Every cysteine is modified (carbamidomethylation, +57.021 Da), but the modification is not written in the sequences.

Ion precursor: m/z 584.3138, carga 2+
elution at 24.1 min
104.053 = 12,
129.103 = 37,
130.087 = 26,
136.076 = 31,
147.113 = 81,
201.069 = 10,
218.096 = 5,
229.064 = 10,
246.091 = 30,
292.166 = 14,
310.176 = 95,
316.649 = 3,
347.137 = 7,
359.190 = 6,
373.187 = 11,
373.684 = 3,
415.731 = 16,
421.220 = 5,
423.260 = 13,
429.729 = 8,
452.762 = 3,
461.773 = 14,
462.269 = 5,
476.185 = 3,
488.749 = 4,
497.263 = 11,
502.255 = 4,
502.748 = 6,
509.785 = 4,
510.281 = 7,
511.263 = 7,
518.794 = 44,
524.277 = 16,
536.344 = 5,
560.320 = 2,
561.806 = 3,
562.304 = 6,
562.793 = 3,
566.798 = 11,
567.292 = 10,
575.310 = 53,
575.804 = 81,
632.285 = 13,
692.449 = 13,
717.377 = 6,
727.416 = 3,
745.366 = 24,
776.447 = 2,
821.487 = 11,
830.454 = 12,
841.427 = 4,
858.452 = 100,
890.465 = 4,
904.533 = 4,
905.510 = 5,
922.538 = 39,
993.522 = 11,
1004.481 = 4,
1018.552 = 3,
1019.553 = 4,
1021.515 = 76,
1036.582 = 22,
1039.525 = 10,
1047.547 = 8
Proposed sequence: MNTERILYK [secure]
Molecular formula: C51H86N14O15S; Calculated monoisotopic mass: 1166.6118 Da; Error: +1.1 ppm; Intensity explained: 88%; Bond coverage: 8 of 8; Observed mass: 1166.613 Da
Annotated peaks:
  858.45 b7
  310.18 y2
  147.11 y1
  575.80 precursor-NH3++
  1021.52 b8
  575.31 precursor-H2O++
  518.79 y8++
  922.54 y7
  129.10 y1-H2O
  136.08 imm. Y
  246.09 b2
  130.09 y1-NH3
  745.37 b6
  1036.58 y8
  292.17 y2-H2O
  461.77 y7++
  423.26 y3
  632.29 b5
  692.45 y5
  104.05 imm. M
  830.45 a7
  821.49 y6
  993.52 a8
  373.19 b6++
  229.06 b2-NH3
  429.73 b7++
  511.26 b8++
  347.14 b3
  510.28 y8-NH3++
  717.38 a6
  502.75 b8-NH3++
  421.22 b7-NH3++
  536.34 y4
  218.10 a2
  905.51 y7-NH3
  841.43 b7-NH3
  1019.55 y8-NH3
  509.79 y8-H2O++
  1004.48 b8-NH3
  502.26 b8-H2O++
  904.53 y7-H2O
  452.76 y7-H2O++
  316.65 b5++
  476.19 b4

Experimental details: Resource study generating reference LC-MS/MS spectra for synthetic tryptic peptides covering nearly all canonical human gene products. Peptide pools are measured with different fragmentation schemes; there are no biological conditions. Frag. method: HCD. The sample consists of synthetic peptides.